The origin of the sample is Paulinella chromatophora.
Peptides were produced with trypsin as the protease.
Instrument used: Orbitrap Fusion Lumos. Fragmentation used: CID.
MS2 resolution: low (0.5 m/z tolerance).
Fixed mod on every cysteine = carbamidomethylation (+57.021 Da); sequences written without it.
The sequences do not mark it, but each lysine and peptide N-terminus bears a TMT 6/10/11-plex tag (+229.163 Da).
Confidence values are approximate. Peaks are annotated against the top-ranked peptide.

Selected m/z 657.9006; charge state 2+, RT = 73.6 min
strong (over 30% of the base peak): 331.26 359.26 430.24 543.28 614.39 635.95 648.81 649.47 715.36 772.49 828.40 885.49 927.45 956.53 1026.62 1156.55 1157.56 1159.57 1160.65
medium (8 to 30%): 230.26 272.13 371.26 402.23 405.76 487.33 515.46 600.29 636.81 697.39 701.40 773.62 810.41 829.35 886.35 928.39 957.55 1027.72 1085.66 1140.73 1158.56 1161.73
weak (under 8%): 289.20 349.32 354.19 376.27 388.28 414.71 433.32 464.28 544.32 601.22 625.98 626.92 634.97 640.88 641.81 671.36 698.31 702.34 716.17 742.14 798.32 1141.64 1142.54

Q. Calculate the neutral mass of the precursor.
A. 1313.787 Da = 2 × (m/z − 1.00728).

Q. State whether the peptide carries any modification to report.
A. None to report.

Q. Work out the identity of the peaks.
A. y2 289.20, y3 388.28, y4 487.33, y5 600.29, y6 701.40, y7 772.49, y8 885.49, y9 956.53, b1 359.26, b2 430.24, b3 543.28, b4 614.39, b5 715.36, b6 828.40, b7 927.45, b8 1026.62, b9 1140.73, y2-17 272.13, y3-17 371.26, b5-18 697.39, b6-18 810.41, a1 331.26, a2 402.23, parent-18(2+) 648.81, b3+i 544.32, y5+i 601.22, b5-18+i 698.31, y6+i 702.34, b5+i 716.17, y7+i 773.62, b6+i 829.35, y8+i 886.35, b7+i 928.39, y9+i 957.55, b8+i 1027.72, b9+i 1141.64

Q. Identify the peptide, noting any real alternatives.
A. EALATLVVNR
Posterior probability: 0.99